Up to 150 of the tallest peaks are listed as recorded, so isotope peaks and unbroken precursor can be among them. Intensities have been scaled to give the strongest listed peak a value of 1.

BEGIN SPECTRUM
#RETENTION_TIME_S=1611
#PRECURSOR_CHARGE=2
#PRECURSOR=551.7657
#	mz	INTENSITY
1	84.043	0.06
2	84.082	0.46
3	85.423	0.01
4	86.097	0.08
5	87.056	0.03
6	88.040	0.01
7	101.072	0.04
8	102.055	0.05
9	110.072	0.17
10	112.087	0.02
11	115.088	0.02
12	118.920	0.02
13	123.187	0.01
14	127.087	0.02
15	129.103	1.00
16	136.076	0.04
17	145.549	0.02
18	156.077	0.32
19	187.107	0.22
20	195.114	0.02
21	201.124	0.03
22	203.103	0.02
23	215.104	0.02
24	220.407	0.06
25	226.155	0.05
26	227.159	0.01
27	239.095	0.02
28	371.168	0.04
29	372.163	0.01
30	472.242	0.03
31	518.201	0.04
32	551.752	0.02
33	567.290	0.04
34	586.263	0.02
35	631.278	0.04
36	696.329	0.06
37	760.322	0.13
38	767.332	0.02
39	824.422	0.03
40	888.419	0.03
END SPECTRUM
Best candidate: DVKEIM[Oxidation]SQH - firm, 99%
Mods: oxidation on M6
Explained intensity: 56%
Backbone bonds with an ion: 6 of 8
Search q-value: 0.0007
Observed mass: 1101.517 Da
Order not shown by the fragments: D1-V2, S7-Q8
Peak annotations:
84.082,Imm-K-NH3
156.077,y1
187.107,a2
110.072,Imm-H
760.322,y6
86.097,Imm-L/I
84.043,Imm-E-H2O
696.329,y6-CH4SO
102.055,Imm-E
101.072,Imm-Q
518.201,y4
567.290,y5-CH4SO
371.168,y3
631.278,y5
472.242,b4
888.419,y7
824.422,y7-CH4SO
215.104,b2
88.040,a1

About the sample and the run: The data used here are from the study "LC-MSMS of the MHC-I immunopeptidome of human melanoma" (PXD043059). The material is from Homo sapiens. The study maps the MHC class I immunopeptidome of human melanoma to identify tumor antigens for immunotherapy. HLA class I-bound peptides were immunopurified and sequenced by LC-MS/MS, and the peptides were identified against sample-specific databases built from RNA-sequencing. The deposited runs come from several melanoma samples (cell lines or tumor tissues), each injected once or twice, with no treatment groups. The sample: extract: MHC class I immunoprecipitated peptides. Digestion protocol: none (no protease). Tandem mass spectra were obtained on orbitrap.